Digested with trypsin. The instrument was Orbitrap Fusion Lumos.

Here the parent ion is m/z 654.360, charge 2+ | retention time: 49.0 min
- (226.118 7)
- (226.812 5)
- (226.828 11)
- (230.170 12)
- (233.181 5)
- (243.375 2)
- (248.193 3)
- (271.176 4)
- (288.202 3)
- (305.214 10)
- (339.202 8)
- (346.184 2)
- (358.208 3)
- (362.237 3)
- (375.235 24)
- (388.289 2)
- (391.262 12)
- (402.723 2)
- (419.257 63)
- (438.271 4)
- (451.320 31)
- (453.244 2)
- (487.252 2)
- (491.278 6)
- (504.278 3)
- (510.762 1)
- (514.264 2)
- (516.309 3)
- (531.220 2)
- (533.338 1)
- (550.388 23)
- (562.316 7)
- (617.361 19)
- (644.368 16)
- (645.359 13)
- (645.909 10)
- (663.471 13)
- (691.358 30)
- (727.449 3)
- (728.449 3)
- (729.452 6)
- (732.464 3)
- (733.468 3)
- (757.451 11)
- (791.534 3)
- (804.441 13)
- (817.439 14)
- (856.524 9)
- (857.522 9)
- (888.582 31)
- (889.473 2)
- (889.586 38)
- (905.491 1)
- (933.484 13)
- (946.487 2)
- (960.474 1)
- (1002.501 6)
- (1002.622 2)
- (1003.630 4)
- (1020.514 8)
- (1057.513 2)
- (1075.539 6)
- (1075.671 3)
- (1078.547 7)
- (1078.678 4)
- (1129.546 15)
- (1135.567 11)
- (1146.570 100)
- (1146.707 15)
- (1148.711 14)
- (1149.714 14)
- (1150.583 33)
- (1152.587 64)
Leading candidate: (+304.21)-GEAEIESIR 0.99
Modified residues: a TMTpro tag on the N-terminus; Backbone bonds with an ion: 7 of 8; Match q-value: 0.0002; Neutral mass: 1306.705 Da; Order not shown by the fragments: I8-R9
Identified fragments: b4 (691.358); y3 (375.235); y5 (617.361); y7 (817.439); b6 (933.484); b5 (804.441); precursor-H2O(2+) (645.359); intact tag (305.214); b7 (1020.514); b3 (562.316); b2 (491.278); b7-H2O (1002.501); y2-NH3 (271.176); y2 (288.202); y4 (504.278); b1 (362.237); y3-NH3 (358.208); y4-NH3 (487.252); y8 (946.487); a6 (905.491)